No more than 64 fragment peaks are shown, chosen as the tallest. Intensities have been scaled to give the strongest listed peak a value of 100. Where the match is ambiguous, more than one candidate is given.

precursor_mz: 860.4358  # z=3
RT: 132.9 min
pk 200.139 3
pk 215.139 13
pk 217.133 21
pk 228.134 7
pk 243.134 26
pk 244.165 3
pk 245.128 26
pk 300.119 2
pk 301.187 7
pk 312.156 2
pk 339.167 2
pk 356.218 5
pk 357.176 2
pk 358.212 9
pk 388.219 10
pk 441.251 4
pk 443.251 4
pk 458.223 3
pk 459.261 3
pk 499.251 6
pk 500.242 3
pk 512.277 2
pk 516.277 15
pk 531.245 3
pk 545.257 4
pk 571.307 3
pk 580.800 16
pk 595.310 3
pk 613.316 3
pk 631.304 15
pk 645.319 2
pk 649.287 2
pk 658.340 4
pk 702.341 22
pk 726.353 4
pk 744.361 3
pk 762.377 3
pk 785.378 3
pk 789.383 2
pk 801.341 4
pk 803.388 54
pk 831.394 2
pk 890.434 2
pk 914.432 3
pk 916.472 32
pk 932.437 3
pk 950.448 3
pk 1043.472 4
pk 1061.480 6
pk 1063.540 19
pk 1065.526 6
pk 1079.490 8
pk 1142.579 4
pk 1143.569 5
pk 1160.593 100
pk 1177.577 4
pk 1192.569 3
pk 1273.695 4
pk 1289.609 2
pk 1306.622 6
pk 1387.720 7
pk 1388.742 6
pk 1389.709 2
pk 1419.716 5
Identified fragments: none
Assignment: no reliable match
Precursor neutral mass: 2578.286 Da

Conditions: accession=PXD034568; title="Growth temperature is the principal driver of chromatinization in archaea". Conditions of this sample: organism: Methanomassiliicoccus luminyensis; strain: DSM 25720; material: cells; extract: whole cell extract; time: 10 days growth. Enzyme: trypsin. Recorded with HCD fragmentation (instrument: Q Exactive).